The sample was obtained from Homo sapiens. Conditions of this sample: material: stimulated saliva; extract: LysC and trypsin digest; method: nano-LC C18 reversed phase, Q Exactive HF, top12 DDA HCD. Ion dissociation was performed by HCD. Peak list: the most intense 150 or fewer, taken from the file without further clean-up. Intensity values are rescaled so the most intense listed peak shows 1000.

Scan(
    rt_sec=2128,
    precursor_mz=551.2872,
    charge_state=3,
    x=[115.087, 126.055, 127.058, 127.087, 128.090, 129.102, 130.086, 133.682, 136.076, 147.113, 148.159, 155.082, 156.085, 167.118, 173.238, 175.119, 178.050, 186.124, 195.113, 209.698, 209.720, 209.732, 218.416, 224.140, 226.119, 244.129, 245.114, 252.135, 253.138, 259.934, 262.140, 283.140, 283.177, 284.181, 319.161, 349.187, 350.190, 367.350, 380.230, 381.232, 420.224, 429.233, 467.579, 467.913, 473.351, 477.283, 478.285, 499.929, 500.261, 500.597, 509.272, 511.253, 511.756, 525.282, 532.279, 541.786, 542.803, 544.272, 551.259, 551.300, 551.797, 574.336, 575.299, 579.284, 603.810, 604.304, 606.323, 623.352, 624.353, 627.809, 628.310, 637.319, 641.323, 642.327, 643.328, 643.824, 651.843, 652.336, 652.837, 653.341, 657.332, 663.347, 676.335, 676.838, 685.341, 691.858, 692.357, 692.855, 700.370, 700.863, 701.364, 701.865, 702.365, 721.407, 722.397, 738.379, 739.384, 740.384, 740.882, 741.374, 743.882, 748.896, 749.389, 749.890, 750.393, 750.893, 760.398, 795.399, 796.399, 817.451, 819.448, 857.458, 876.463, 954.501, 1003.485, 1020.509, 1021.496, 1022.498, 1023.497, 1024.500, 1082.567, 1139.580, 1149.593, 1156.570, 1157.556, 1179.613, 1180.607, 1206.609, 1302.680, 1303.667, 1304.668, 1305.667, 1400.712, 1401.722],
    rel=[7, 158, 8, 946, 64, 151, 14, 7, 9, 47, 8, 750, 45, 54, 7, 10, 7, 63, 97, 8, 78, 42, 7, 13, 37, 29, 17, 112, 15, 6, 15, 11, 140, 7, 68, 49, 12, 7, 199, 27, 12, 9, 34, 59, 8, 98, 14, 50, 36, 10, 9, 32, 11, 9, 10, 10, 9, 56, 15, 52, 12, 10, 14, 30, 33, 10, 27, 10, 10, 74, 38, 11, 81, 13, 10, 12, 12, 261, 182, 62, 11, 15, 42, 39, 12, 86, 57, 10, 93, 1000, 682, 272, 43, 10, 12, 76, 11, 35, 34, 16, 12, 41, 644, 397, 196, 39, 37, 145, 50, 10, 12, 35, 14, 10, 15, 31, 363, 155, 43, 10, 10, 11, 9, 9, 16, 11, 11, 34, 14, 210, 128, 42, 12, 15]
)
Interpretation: GPPPPGKPQ[Deamidated]GPPPQGDK (99%)
PTMs: deamidation on Q9; Order taken from the database: P8-Q9, P13-Q14
Peak labels:
127.087,a_2
128.090,a_2 isotope
129.102,y_1-H2O
130.086,y_1-NH3
147.113,y_1
155.082,b_2
156.085,b_2 isotope
167.118,int(PP-CO)
186.124,int(GK)
195.113,int(PP)
224.140,a_3
226.119,int(PQ)
244.129,y_2-H2O
245.114,y_2-NH3
252.135,b_3
253.138,b_3 isotope
262.140,y_2
283.140,int(PQG)
283.177,int(PGK)
284.181,int(PGK) isotope
319.161,y_3
349.187,b_4
350.190,b_4 isotope
380.230,int(PPGK)
381.232,int(PPGK) isotope
420.224,b_9-H2O++
429.233,b_9++
467.579,y_14+++
477.283,int(PPPGK)
478.285,int(PPPGK) isotope
499.929,y_15+++
500.261,y_15+++ isotope
500.597,y_15+++ 2nd isotope
509.272,int(PGKPQ[Deamidated])
511.253,y_10++
511.756,y_10++ isotope
532.279,y_16+++
544.272,y_5
574.336,int(PPPPGK)
575.299,y_11++
603.810,y_12++
606.323,int(PPGKPQ[Deamidated])
641.323,y_6
642.327,y_6 isotope
643.328,y_6 2nd isotope
643.824,y_13-NH3++
652.336,y_13++
652.837,y_13++ isotope
653.341,y_13++ 2nd isotope
691.858,y_14-H2O++
692.357,y_14-H2O++ isotope
692.855,y_14-H2O++ 2nd isotope
700.863,y_14++
701.364,y_14++ isotope
701.865,y_14++ 2nd isotope
702.365,y_14++ 3rd isotope
738.379,y_7
739.384,y_7 isotope
740.384,y_15-H2O++
740.882,y_15-H2O++ isotope
749.389,y_15++
749.890,y_15++ isotope
750.393,y_15++ 2nd isotope
750.893,y_15++ 3rd isotope
795.399,y_8
796.399,y_8 isotope
857.458,b_9
1003.485,y_10-H2O
1021.496,y_10
1022.498,y_10 isotope
1023.497,y_10 2nd isotope
1024.500,y_10 3rd isotope
1149.593,y_11
1206.609,y_12
1303.667,y_13
1304.668,y_13 isotope
1305.667,y_13 2nd isotope
1400.712,y_14
1401.722,y_14 isotope